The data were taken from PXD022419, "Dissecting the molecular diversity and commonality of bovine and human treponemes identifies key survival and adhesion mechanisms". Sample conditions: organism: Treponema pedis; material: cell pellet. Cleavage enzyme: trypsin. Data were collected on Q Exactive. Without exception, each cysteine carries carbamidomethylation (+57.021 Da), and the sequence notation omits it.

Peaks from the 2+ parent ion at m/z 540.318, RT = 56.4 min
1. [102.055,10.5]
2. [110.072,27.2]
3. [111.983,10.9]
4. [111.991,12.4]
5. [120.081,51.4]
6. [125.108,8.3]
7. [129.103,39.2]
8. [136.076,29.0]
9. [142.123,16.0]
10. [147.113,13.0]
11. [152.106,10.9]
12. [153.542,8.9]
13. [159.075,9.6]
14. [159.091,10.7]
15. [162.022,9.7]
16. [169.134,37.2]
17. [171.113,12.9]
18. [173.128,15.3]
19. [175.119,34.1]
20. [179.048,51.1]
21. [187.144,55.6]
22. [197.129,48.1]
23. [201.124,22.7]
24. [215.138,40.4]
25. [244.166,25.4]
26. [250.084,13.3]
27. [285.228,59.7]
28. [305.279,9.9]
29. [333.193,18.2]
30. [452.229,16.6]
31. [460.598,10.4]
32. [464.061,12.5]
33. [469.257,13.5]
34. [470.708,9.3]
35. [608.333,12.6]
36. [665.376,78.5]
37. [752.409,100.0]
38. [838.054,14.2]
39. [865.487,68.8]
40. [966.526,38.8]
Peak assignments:
ion	m/z
y6	752.409
y5	665.376
y7	865.487
a2	187.144
Imm-F	120.081
b2-18	197.129
b2	215.138
y8	966.526
y1	175.119
int. IS	201.124
y5^2	333.193
y3-17	452.229
int. IS-28	173.128
y3	469.257
Match: LTISPVFFR
Assignment confidence: 0.99
PTMs: none; Elemental formula: C53H82N12O12; Theoretical neutral mass: 1078.6175 Da; Cleavages seen: 6 of 8; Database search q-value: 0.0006; Order not shown by the fragments: P5-V6